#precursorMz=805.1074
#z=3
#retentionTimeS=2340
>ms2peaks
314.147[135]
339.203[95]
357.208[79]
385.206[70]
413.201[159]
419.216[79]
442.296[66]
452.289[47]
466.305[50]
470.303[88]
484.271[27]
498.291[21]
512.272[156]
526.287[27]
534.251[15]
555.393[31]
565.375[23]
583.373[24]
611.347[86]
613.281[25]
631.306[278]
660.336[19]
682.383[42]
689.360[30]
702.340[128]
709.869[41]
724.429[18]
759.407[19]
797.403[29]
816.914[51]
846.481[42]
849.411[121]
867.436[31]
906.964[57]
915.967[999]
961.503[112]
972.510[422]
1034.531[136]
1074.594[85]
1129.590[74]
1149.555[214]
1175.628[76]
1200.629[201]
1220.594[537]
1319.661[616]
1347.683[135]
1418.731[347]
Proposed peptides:
1. GVSLLLPTDVVVADK[+57.0215]FAPDANSK - high, 90%
Calculated monoisotopic mass: 2412.2900 Da | Error: +4.3 ppm | Bonds covered: 15 of 22 | Observed mass: 2412.300 Da | Residues the ladder does not order: G1-L4, D19-K23
Assignments:
b4-H2O+	339.203
b4+	357.208
VVAD internal	385.206
PTDV internal	413.201
b5-H2O+	452.289
b5+	470.303
PTDVV internal	512.272
y5+	534.251
b6-H2O+	565.375
b6+	583.373
y6+	631.306
y12++	660.336
y7+	702.340
y13++	709.869
y14++	759.407
y15++	816.914
y8+	849.411
y16++	867.436
y17-H2O++	906.964
y17++	915.967
y18++	972.510
y9+	1034.531
y10+	1149.555
y11+	1220.594
y12+	1319.661
y13+	1418.731

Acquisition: The sample was sourced from Arabidopsis thaliana. Experimental condition: strain: Col-0; time: 2.5 weeks growth; medium: soil, 16 hour photoperiod. Protease: trypsin. These spectra were measured on Q Exactive.